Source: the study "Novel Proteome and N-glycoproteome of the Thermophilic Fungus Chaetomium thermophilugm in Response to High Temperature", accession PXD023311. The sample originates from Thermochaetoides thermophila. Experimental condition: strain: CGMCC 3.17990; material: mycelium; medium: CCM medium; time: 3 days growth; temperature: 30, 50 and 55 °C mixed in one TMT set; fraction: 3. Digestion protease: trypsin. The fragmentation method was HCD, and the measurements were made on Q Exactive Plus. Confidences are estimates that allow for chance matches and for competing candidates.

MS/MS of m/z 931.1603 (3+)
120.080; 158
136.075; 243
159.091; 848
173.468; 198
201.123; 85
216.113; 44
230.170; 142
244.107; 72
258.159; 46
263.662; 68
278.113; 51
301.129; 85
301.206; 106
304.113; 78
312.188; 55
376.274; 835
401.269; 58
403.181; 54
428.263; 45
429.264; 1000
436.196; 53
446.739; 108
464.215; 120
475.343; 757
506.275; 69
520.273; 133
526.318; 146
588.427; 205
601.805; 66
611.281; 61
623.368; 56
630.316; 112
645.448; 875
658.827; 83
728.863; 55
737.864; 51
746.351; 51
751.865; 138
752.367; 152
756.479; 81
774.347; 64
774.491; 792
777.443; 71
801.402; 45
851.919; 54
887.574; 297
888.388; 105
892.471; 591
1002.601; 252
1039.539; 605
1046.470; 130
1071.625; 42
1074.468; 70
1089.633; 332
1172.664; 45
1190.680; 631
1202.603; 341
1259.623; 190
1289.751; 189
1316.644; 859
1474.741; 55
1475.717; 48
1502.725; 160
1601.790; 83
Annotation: 376.274 is y1 +K(tmt) | 475.343 is y2 +V | 588.427 is y3 +L | 645.448 is y4 +G | 774.491 is y5 +E | 887.574 is y6 +I | 1002.601 is y7 +D | 1089.633 is y8 +S | 1190.680 is y9 +T | 1289.751 is y10 +V | 301.206 is b1 +(tmt)-A | 429.264 is b2 +Q | 526.318 is b3 +P | 623.368 is b4 +P | 777.443 is b6 +PG | 892.471 is b7 +D | 1039.539 is b8 +F | 1202.603 is b9 +Y | 1259.623 is b10 +G | 1316.644 is b11 +G | 1502.725 is b12 +W | 1601.790 is b13 +V | 756.479 is y5-H2O | 1071.625 is y8-H2O | 1172.664 is y9-H2O | 401.269 is a2 | 201.123 is VT internal | 216.113 is GW-CO internal | 244.107 is GW internal | 278.113 is YGG internal | 301.129 is GGW internal | 304.113 is TSD internal | 403.181 is VTSD internal | 464.215 is PPPGD internal | 611.281 is PPPGDF internal | 120.080 is imm F | 136.075 is imm Y | 159.091 is imm W | 230.170 is intact tag
Peptide call: (tmt)-AQPPPGDFYGGWVTSDIEGLVK(tmt), probability 99%
Mods: a TMT 6/10/11-plex tag on the N-terminus and a TMT 6/10/11-plex tag on K22
Precursor mass error: -1.6 ppm
Matched intensity: 85%
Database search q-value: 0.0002
Protein: DUF427 domain-containing protein (CTHT_0011060, G0S0S4)
Protein positions: 132-153
Measured neutral mass: 2790.459 Da